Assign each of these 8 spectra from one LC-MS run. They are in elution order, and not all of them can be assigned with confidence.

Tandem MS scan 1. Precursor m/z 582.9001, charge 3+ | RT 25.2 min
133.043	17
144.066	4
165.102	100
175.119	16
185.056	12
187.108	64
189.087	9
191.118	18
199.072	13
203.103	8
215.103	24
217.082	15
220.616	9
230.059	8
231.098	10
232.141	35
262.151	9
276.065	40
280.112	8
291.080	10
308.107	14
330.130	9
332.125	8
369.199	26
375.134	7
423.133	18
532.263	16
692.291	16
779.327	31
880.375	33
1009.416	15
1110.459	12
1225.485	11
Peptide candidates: no confident match

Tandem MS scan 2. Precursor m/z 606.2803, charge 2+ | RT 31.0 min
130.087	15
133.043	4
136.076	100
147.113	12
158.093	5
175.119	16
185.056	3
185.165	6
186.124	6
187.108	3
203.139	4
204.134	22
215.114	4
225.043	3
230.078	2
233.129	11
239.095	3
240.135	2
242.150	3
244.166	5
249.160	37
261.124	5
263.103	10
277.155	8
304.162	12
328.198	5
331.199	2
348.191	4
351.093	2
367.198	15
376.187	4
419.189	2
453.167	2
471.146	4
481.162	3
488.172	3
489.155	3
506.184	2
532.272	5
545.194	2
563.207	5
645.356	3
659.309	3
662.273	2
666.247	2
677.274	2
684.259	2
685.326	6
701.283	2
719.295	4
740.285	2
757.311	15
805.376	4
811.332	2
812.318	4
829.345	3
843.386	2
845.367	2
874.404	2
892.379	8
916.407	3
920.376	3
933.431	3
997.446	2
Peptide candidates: not identified

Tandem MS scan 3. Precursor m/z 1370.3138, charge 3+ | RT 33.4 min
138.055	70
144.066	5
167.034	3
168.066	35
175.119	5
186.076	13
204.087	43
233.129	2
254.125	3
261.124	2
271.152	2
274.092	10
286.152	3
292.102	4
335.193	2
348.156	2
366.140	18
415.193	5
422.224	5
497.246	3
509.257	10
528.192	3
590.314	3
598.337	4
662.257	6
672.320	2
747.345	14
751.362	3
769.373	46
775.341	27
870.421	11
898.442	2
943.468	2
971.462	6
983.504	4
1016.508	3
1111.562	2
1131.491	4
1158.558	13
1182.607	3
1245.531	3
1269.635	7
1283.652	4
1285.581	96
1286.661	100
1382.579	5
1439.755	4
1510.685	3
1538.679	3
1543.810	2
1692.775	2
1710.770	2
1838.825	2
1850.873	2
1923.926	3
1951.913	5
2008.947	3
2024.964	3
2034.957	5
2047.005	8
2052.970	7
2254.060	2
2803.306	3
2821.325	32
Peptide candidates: no confident match

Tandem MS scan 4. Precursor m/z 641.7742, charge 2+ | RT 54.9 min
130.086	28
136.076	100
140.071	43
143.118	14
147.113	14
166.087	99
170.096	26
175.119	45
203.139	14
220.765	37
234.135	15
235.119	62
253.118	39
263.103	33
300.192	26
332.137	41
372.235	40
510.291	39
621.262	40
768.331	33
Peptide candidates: no peptide assigned

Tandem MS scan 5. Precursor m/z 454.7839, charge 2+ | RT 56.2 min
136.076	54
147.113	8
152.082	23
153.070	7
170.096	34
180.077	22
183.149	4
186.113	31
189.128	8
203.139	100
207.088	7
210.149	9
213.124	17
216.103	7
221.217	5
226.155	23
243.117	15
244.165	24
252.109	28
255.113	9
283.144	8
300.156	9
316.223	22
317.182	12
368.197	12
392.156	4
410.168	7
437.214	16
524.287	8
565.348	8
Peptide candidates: no peptide assigned

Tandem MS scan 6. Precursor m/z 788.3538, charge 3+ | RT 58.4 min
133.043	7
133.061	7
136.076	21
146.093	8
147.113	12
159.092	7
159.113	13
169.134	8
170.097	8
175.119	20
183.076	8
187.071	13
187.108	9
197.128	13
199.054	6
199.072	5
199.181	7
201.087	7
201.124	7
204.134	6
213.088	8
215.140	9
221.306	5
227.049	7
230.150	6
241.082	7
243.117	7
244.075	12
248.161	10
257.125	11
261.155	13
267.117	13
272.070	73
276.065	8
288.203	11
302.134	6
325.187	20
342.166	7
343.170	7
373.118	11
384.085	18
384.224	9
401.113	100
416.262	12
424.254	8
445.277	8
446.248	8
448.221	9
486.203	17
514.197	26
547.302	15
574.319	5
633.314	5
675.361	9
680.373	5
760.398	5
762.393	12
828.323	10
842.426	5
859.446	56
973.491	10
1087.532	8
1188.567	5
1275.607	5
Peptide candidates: unassigned

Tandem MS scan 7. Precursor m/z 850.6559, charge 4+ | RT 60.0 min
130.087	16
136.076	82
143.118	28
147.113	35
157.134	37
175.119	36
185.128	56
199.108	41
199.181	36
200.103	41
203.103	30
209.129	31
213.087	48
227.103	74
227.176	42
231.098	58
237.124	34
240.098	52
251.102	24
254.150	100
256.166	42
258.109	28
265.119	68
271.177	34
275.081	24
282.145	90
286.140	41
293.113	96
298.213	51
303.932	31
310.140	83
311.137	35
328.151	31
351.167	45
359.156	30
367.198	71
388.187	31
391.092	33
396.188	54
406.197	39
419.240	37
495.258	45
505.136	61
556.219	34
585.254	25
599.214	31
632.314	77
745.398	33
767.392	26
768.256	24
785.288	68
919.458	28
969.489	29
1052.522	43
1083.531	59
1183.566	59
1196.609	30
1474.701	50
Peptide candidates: unassigned

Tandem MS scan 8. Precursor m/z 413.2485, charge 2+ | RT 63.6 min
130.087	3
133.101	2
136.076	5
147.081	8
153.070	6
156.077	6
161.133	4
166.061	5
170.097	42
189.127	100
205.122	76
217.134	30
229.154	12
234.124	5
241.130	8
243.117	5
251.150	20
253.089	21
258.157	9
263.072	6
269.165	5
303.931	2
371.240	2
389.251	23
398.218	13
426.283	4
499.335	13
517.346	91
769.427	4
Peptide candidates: none found

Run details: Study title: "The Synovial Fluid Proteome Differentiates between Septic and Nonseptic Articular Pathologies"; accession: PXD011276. Taxonomy: Equus caballus. The sample: material: synovial fluid; health: osteochondrosis; extract: ProteoMiner low-abundance protein enrichment, on-bead tryptic digest. The proteins were cleaved with trypsin. For these measurements the instrument was Q Exactive.